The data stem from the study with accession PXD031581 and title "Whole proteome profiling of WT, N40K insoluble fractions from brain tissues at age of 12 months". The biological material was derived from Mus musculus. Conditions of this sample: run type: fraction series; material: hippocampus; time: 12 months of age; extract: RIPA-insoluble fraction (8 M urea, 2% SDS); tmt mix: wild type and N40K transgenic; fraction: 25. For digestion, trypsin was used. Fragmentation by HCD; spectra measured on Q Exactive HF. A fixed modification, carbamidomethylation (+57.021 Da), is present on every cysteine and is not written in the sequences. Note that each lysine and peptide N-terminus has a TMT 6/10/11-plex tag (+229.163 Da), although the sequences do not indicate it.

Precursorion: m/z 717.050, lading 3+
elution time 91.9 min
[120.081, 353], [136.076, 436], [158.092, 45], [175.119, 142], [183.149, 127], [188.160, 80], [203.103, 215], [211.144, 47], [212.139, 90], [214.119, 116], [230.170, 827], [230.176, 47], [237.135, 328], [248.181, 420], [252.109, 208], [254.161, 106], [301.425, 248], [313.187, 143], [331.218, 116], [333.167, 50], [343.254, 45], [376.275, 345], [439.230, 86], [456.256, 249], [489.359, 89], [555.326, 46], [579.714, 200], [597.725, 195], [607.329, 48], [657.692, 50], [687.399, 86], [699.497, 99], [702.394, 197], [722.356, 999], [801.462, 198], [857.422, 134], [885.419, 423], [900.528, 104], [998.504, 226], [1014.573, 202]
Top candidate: TFEDYLHNVVFVPRPS
Reliability: 99%
Molecular formula: C98[13C]4H150N23[15N]O27 | Monoisotopic mass: 2148.1207 Da | Explained intensity: 67% | Cleavages seen: 12 of 15 | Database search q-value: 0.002 | Order not fixed by the main ion series: F2-E3, P13-R14, P15-S16
Assigned peaks: 203.103 is y2 +PS, 456.256 is y4 +PR, 555.326 is y5 +V, 702.394 is y6 +F, 801.462 is y7 +V, 900.528 is y8 +V, 1014.573 is y9 +N, 331.218 is b1 +T, 607.329 is b3 +FE, 722.356 is b4 +D, 885.419 is b5 +Y, 998.504 is b6 +L, 439.230 is y4-NH3, 857.422 is a5, 214.119 is internal-NV, 252.109 is internal-HN, 254.161 is internal-PR, 313.187 is internal-NVV, 120.081 is imm. F, 136.076 is imm. Y, 230.170 is cleaved tag